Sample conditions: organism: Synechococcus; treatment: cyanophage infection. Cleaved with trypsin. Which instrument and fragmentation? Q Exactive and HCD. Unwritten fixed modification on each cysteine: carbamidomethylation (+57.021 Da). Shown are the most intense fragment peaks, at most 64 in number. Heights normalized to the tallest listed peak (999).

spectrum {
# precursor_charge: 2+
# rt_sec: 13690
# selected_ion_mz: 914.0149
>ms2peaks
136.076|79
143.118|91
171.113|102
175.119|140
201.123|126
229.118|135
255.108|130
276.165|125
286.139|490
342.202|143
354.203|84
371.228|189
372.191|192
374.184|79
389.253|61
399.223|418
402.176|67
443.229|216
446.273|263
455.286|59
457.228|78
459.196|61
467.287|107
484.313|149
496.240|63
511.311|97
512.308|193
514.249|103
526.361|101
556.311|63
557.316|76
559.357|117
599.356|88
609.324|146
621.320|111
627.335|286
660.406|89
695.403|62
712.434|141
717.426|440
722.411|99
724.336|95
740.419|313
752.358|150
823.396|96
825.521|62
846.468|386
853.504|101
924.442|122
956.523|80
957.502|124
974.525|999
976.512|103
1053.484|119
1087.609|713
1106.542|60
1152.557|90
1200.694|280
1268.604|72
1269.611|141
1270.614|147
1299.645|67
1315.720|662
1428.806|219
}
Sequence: GLDLLDLIQEGTLGLTR (almost certain)
Molecular formula: C80H139N21O27; Explained intensity: 71%; Cleavages seen: 15 of 16; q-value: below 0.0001; Neutral mass: 1826.015 Da
Fragment annotation: 143.118 (a2), 171.113 (b2), 175.119 (y1), 201.123 (internal-LD-CO), 229.118 (internal-LD), 276.165 (y2), 286.139 (b3), 342.202 (internal-LDL), 371.228 (a4), 389.253 (y3), 399.223 (b4), 446.273 (y4), 455.286 (internal-LDLL), 457.228 (internal-DLLD), 484.313 (a5), 512.308 (b5), 559.357 (y5), 609.324 (b6-H2O), 627.335 (b6), 660.406 (y6), 717.426 (y7), 722.411 (b7-H2O), 740.419 (b7), 846.468 (y8), 853.504 (b8), 956.523 (y9-H2O), 957.502 (y9-NH3), 974.525 (y9), 1087.609 (y10), 1200.694 (y11), 1315.720 (y12), 1428.806 (y13)